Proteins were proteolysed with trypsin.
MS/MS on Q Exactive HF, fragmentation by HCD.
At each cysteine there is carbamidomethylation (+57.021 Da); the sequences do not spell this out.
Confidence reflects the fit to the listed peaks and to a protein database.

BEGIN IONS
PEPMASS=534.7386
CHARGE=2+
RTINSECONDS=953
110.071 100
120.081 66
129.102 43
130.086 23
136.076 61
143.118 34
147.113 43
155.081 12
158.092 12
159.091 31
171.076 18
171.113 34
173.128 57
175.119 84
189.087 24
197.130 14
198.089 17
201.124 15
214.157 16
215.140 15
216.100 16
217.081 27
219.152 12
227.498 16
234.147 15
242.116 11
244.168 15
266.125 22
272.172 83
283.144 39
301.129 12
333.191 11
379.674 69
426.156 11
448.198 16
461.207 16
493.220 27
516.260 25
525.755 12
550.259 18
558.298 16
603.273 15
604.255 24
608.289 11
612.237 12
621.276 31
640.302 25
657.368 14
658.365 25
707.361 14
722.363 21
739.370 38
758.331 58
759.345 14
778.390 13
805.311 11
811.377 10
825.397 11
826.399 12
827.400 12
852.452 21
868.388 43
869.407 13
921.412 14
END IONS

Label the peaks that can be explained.
  147.113 y1
  333.191 y2
  493.220 y3
  621.276 y4
  758.331 y5
  379.674 y5++
  921.412 y6
  461.207 y6++
  448.198 b3
  129.102 y1-H2O
  130.086 y1-NH3
  603.273 y4-H2O
  604.255 y4-NH3
  283.144 a2
  426.156 int(HQC)
  612.237 int(HQCW)
  110.071 imm H
  120.081 imm F
  136.076 imm Y
  159.091 imm W

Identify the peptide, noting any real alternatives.
FYHQCWK
P(correct): 99%
Close rivals: none found

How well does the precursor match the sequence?
The m/z should be 534.7396 in theory, so the error is -1.9 ppm.

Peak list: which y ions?
y1, y2, y3, y4, y5 and y6.